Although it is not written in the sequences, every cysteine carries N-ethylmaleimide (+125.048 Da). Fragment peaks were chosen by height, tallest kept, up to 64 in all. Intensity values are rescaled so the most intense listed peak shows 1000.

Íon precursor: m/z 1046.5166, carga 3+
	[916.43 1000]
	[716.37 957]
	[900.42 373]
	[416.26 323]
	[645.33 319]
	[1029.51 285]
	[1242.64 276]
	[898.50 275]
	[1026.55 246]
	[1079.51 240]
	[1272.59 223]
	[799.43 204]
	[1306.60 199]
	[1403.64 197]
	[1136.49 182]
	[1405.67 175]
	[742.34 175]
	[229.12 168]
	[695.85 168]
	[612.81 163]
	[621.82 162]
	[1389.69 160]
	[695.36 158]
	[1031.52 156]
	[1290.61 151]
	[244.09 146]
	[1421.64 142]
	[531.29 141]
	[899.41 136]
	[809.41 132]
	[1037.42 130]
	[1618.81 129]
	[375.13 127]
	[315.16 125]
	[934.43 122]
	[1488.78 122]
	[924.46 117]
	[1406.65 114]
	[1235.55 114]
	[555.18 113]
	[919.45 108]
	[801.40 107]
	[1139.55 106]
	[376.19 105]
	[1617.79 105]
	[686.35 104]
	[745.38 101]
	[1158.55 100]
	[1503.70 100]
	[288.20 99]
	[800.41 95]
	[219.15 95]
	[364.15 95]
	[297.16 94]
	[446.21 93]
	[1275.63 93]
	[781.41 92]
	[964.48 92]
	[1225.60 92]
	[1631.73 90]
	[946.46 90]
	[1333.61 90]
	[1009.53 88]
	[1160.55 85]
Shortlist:
1) VNTLNKEVQSEFVEVMNEIW(diox)ANDQIR: highly likely
Modified residues: dioxidation on W20
Calculated monoisotopic mass: 3136.5135 Da
Intensity explained: 70%
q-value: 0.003
Observed mass: 3136.528 Da
Ions assigned: 288.20 -> y2; 416.26 -> y3; 531.29 -> y4; 645.33 -> y5; 716.37 -> y6; 934.43 -> y7; 1290.61 -> y10; 1421.64 -> y11; 315.16 -> b3; 799.43 -> b7; 898.50 -> b8; 1026.55 -> b9; 1242.64 -> b11; 621.82 -> b11^2; 1389.69 -> b12; 695.36 -> b12^2; 1488.78 -> b13; 1617.79 -> b14; 809.41 -> b14^2; 924.46 -> b16^2; 916.43 -> y7-H2O; 1029.51 -> y8-H2O; 1158.55 -> y9-H2O; 1272.59 -> y10-H2O; 1403.64 -> y11-H2O; 1503.70 -> y12-NH3; 1631.73 -> y13-H2O; 297.16 -> b3-H2O; 781.41 -> b7-H2O; 1009.53 -> b9-NH3; 1225.60 -> b11-NH3; 612.81 -> b11-H2O^2; 686.35 -> b12-H2O^2; 800.41 -> b14-H2O^2; 229.12 -> internal-EV; 244.09 -> internal-NE; 364.15 -> internal-SEF; 375.13 -> internal-MNE; 376.19 -> internal-EFV; 695.85 -> b12^2+i

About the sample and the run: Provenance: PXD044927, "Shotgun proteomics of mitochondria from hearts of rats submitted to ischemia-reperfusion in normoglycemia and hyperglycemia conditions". The origin of the sample is Rattus norvegicus. Protease: trypsin. Run on Q Exactive HF.